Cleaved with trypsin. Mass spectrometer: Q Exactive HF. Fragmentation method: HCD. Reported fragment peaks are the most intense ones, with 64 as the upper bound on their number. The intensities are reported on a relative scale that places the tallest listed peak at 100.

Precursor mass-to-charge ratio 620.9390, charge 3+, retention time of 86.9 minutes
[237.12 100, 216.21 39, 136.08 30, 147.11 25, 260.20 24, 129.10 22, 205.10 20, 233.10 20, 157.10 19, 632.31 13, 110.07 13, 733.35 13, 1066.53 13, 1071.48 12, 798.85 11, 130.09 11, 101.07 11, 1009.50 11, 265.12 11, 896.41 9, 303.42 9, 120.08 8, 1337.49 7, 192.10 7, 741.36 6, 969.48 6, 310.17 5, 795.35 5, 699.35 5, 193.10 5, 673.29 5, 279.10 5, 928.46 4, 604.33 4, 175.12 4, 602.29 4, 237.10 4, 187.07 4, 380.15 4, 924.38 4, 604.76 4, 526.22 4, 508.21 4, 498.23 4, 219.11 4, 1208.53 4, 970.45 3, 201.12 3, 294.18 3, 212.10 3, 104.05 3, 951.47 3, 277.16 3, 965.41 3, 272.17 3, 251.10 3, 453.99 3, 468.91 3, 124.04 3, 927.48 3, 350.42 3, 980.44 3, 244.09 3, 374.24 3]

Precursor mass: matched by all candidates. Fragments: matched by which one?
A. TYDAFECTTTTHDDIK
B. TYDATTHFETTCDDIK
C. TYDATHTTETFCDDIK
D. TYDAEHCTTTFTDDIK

Selected: B, TYDATTHFETTCDDIK. Ion types: b and y; matched: 5 for A, 10 for B, 6 for C and 5 for D.

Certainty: 99%
Fragment annotation: 147.11 -> y1, 260.20 -> y2, 795.35 -> y7, 924.38 -> y8, 1071.48 -> y9, 1208.53 -> y10, 604.76 -> y10++, 798.85 -> y14++, 265.12 -> b2, 380.15 -> b3, 129.10 -> y1-H2O, 130.09 -> y1-NH3, 237.12 -> a2, 187.07 -> internal DA, 251.10 -> internal YD-CO, 279.10 -> internal YD, 110.07 -> Imm-H, 120.08 -> Imm-F, 136.08 -> Imm-Y